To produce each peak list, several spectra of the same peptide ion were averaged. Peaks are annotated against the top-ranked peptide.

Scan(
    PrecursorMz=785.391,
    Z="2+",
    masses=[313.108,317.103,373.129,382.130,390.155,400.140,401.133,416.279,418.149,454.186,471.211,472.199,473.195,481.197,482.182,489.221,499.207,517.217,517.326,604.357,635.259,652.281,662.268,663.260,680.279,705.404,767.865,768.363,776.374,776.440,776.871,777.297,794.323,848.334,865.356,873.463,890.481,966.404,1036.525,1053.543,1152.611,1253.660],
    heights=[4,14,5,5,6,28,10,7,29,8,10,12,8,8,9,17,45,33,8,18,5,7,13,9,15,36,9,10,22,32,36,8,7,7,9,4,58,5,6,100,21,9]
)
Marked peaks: 416.279 is y4; 517.326 is y5; 604.357 is y6; 705.404 is y7; 776.440 is y8; 890.481 is y9; 1053.543 is y10; 1152.611 is y11; 1253.660 is y12; 317.103 is b3; 418.149 is b4; 517.217 is b5; 680.279 is b6; 794.323 is b7; 865.356 is b8; 966.404 is b9; 873.463 is y9-NH3; 1036.525 is y10-NH3; 400.140 is b4-H2O; 499.207 is b5-H2O; 662.268 is b6-H2O; 777.297 is b7-NH3; 848.334 is b8-NH3; 390.155 is a4; 489.221 is a5; 652.281 is a6; 776.374 is prec-H2O^2; 776.871 is prec-NH3^2; 663.260 is b6-H2O isotope
Leading candidate: SN[+0.9840]NTVYNATSTGIVK
ID confidence: 70%
Could also be: SNN[+0.9840]TVYNATSTGIVK, 25%

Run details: The sample material stems from Zea mays. Fragmentation by CID.